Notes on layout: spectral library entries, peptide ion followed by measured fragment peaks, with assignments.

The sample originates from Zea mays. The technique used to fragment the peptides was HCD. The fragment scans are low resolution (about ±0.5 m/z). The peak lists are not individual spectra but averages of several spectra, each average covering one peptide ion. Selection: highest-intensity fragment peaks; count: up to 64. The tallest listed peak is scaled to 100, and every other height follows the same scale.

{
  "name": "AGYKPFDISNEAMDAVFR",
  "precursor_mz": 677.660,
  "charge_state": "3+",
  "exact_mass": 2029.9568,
  "mz_values": [738.5, 809.5, 1128.6, 607.4, 1129.6, 129.4, 492.4, 814.5, 779.5, 199.2, 175.2, 136.0, 432.3, 909.6, 360.2, 739.4, 810.5, 1127.6, 892.6, 938.6, 547.4, 186.2, 608.4, 780.5, 1052.6, 979.7, 621.5, 612.0, 318.2, 227.2, 717.5, 660.5, 874.5, 671.4, 421.3, 493.4, 769.5, 305.3, 322.2, 201.2, 875.2, 784.5, 898.6, 202.1, 292.3, 519.9, 815.6, 409.3, 596.3, 768.6, 695.4, 1013.7, 1093.7, 939.6, 713.4, 893.5, 851.8, 913.5, 488.3, 622.4, 159.1, 314.2, 524.4, 1035.6],
  "intensity_values": [100, 92, 91, 70, 70, 67, 64, 62, 56, 53, 43, 37, 32, 31, 30, 29, 28, 27, 27, 26, 25, 23, 21, 21, 21, 21, 21, 20, 20, 20, 20, 20, 19, 18, 18, 18, 18, 17, 17, 17, 17, 16, 16, 16, 16, 16, 16, 16, 15, 15, 15, 14, 14, 14, 14, 14, 14, 14, 13, 13, 13, 13, 13, 13],
  "ion": ["y_6", "y_7", "", "y_5", "", "", "y_4", "", "b_7", "", "y_1", "", "", "", "", "y_6 isotope", "y_7 isotope", "", "b_8", "y_8", "b_10++", "", "y_5 isotope", "b_7 isotope", "y_9", "b_9", "", "b_11++", "", "", "", "", "b_8-H2O", "", "y_3", "y_4 isotope", "", "y_2-NH3", "y_2", "", "", "", "", "", "b_3", "", "", "", "", "", "", "", "b_10", "y_8 isotope", "", "b_8 isotope", "", "", "", "", "", "", "", "y_9-NH3"]
}
Certainty: firm, 99%

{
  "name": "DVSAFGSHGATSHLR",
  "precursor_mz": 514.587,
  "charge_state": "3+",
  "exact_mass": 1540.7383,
  "mz_values": [187.2, 664.6, 741.5, 585.5, 439.9, 512.0, 215.2, 878.5, 742.5, 620.9, 655.6, 142.1, 1022.6, 175.1, 613.4, 129.2, 684.5, 483.4, 284.2, 576.5, 169.1, 646.6, 288.2, 188.2, 1023.5, 559.3, 965.6, 621.5, 879.6, 132.0, 425.4, 136.1, 159.1, 225.2, 567.6, 724.5, 569.3, 685.5, 401.3, 302.2, 587.4, 170.1, 494.4, 355.3, 612.1, 474.4, 502.9, 479.5, 465.6, 246.2, 137.2, 1169.6, 614.4, 197.2, 603.1, 644.4, 715.4, 966.6, 205.2, 429.2, 505.6, 557.4, 282.2, 458.3],
  "intensity_values": [100, 78, 53, 41, 28, 27, 14, 14, 13, 13, 12, 12, 11, 11, 11, 10, 10, 9, 7, 7, 6, 5, 5, 5, 5, 5, 5, 5, 4, 4, 4, 4, 4, 4, 4, 4, 3, 3, 3, 3, 3, 3, 3, 3, 3, 3, 3, 3, 2, 2, 2, 2, 2, 2, 2, 2, 2, 2, 2, 2, 2, 2, 2, 2],
  "ion": ["a_2", "y_13++", "y_7", "y_11++", "y_8++", "y_10++", "b_2", "y_8", "y_7 isotope", "y_12++", "y_13-H2O++", "", "y_10", "y_1", "y_5", "", "y_6", "y_9++", "b_3-H2O", "", "", "", "y_2", "", "y_10 isotope", "", "y_9", "", "y_8 isotope", "", "y_3", "", "", "", "", "y_7-NH3", "", "y_6 isotope", "b_8++", "b_3", "", "", "y_4-H2O", "b_4-H2O", "", "", "", "", "", "", "", "y_11", "y_5 isotope", "b_2-H2O", "", "", "", "y_9 isotope", "", "", "", "", "", ""]
}
Certainty: firm, 99%

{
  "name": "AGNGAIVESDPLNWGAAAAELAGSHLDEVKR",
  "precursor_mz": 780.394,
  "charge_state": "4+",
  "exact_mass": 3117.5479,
  "mz_values": [848.1, 398.1, 941.1, 1160.6, 998.2, 784.0, 1040.5, 849.0, 748.5, 1111.5, 712.6, 1161.6, 903.6, 730.4, 713.5, 399.2, 1041.5, 914.4, 467.2, 896.4, 1238.5, 326.1, 201.1, 583.3, 283.1, 566.3, 1224.6, 371.2, 531.3, 983.5, 1239.6, 915.3, 646.4, 185.1, 468.1, 400.1, 342.2, 396.2, 343.2, 1274.6, 402.3, 981.4, 724.5, 382.2],
  "intensity_values": [100, 52, 49, 43, 42, 41, 33, 32, 31, 29, 28, 25, 24, 23, 20, 18, 18, 17, 17, 16, 16, 16, 15, 15, 15, 14, 14, 13, 13, 12, 10, 10, 9, 9, 9, 8, 8, 8, 8, 8, 7, 7, 6, 5],
  "ion": ["y_17++ or b_18++", "", "y_18++", "y_22++", "y_19++", "y_15++", "y_9", "", "y_14++", "y_10", "", "", "", "", "", "", "y_9 isotope", "b_10", "b_6-NH3", "y_7", "b_13", "", "", "b_7", "b_4-NH3", "b_7-NH3", "y_11", "b_5", "y_4", "y_8", "b_13 isotope", "b_10 isotope", "y_5", "", "", "", "", "", "", "", "y_3", "", "", ""]
}
Certainty: firm, 99%